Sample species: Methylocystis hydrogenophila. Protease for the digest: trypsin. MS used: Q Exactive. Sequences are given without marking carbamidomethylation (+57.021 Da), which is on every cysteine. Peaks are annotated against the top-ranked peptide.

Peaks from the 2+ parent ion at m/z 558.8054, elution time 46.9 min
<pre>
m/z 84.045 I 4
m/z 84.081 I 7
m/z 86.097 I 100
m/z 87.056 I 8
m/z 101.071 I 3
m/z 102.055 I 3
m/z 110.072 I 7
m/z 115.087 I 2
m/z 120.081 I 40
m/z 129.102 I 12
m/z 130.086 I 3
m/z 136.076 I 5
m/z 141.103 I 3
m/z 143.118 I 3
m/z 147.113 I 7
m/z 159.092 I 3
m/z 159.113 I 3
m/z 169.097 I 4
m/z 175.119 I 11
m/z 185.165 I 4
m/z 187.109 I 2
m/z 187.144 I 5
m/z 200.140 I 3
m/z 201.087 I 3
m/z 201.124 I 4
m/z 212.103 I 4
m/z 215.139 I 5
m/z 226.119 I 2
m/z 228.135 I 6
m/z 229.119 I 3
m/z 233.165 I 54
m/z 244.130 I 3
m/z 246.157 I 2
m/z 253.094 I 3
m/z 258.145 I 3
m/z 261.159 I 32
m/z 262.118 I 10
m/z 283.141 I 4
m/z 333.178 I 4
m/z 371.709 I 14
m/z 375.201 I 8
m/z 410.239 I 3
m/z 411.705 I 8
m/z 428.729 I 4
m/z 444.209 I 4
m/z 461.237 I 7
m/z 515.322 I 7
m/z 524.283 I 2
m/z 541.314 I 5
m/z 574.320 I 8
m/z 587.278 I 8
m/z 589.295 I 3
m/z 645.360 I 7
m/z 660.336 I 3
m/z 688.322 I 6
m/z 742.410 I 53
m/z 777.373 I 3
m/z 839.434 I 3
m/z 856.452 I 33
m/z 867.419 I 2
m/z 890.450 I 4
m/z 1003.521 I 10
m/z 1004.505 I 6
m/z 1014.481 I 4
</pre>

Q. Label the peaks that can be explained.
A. 147.113 y1 +K, 333.178 y3 +GE, 461.237 y4 +Q, 574.320 y5 +L, 645.360 y6 +A, 742.410 y7 +P, 371.709 y7++, 856.452 y8 +N, 428.729 y8++, 1003.521 y9 +F, 261.159 b2 +IF, 375.201 b3 +N, 129.102 y1-H2O, 130.086 y1-NH3, 258.145 y2-H2O, 444.209 y4-NH3, 233.165 a2, 141.103 int(PA-CO), 169.097 int(PA), 212.103 int(NP), 262.118 int(FN), 283.141 int(NPA), 410.239 int(PALQ), 84.045 imm(E-H2O), 84.081 imm(K-NH3), 86.097 imm(L/I), 87.056 imm(N), 101.071 imm(Q), 102.055 imm(E), 120.081 imm(F)

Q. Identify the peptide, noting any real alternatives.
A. IFNPALQGEK
How sure: secure, 99%

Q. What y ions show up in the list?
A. y1, y3, y4, y5, y6, y7, y8 and y9.

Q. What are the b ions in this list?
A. b2 and b3.

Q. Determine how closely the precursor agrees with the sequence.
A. The calculated value is m/z 558.8060, and the resulting error is -1.1 ppm.